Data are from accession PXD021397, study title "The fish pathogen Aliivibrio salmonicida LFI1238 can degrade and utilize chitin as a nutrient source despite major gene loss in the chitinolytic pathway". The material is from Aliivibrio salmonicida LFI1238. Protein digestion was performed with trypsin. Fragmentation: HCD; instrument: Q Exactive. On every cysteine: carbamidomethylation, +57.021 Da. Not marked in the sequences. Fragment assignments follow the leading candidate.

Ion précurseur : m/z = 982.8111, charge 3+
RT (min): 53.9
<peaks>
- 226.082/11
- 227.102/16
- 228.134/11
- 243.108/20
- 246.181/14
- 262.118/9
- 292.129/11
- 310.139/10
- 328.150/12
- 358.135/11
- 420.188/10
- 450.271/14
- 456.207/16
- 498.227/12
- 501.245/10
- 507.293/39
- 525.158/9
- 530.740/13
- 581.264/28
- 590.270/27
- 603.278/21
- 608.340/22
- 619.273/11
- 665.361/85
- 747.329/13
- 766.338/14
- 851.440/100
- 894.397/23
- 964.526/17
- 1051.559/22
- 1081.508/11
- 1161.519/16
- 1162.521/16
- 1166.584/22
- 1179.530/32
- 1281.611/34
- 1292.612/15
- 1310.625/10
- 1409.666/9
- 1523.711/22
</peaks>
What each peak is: y(2) at 246.181, y(4) at 450.271, y(5) at 507.293, y(6) at 608.340, y(7) at 665.361, y(8) at 851.440, y(9) at 964.526, y(10) at 1051.559, y(11) at 1166.584, y(12) at 1281.611, y(13) at 1409.666, y(14) at 1523.711, b(5) at 603.278, b(6) at 766.338, b(7) at 894.397, b(11) at 1310.625, b(10)-H2O at 1179.530, b(11)-H2O at 1292.612, PE internal at 227.102, IN internal at 228.134, NQ internal at 243.108, GGF internal at 262.118, QY internal at 292.129, PET-H2O internal at 310.139, PET internal at 328.150, NQD internal at 358.135, QYQ internal at 420.188, PETQ internal at 456.207, PETQY internal at 619.273, PETQYQ internal at 747.329
Assignment: FPETQYQTTTIINQDDSIWGTGGFVK
Confidence: secure
Chemical formula: C133H196N32O44
Precursor error: +1.1 ppm
Explained intensity: 81%
Backbone bonds with an ion: 16 of 25
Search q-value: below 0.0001
Organism: Aliivibrio salmonicida